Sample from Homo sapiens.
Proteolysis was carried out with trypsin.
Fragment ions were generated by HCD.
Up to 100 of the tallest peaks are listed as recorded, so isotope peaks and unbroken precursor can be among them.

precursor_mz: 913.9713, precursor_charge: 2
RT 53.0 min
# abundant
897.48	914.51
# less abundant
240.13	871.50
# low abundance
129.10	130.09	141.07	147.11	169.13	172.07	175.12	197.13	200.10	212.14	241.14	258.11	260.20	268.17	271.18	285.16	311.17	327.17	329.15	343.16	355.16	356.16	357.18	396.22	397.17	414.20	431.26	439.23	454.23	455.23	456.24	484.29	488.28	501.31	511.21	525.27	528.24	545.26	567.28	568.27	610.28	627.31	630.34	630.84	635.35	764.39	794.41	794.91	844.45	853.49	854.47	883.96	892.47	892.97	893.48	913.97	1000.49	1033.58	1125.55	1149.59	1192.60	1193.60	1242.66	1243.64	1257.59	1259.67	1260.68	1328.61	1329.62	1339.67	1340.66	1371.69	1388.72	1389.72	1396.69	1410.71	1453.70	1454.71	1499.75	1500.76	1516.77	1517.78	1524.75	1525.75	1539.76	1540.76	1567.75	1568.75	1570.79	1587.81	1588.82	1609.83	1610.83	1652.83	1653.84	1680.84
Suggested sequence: [Carbamyl]-PVAQEPERIEFGGNIK
P(correct): 99%
Modifications: carbamylation on the N-terminus
Formula: C80H127N23O26
Theoretical neutral mass: 1825.9323 Da
Precursor mass error: -2.3 ppm
Share of listed intensity explained: 33%
Protein match: Remodeling and spacing factor 1 (RSF1, Q96T23)
Taxon: Homo sapiens
Order not fixed by the main ion series: P6-E7, R8-I9
Matched peaks:
y1-H2O: 129.10
y1-NH3: 130.09
b1: 141.07
y1: 147.11
a2: 212.14
b2: 240.13
b2+i: 241.14
y2: 260.20
int GNI: 285.16
b3: 311.17
int AQE: 329.15
int QEP: 355.16
int QEP+i: 356.16
y4: 431.26
b4: 439.23
y5: 488.28
b5: 568.27
y11²⁺: 630.34
y11²⁺+i: 630.84
y6: 635.35
y7: 764.39
y14²⁺: 794.41
y14²⁺+i: 794.91
prec²⁺: 913.97
y9: 1033.58
b10: 1192.60
b10+i: 1193.60
y11-NH3: 1242.66
y11: 1259.67
y11+i: 1260.68
b11: 1339.67
b11+i: 1340.66
y12-NH3: 1371.69
y12: 1388.72
y12+i: 1389.72
b12: 1396.69
b13: 1453.70
b13+i: 1454.71
y13-NH3: 1499.75
y13-NH3+i: 1500.76
y13: 1516.77
y13+i: 1517.78
a14: 1539.76
a14+i: 1540.76
b14: 1567.75
b14+i: 1568.75
y14-NH3: 1570.79
y14: 1587.81
y14+i: 1588.82
a15: 1652.83
a15+i: 1653.84
b15: 1680.84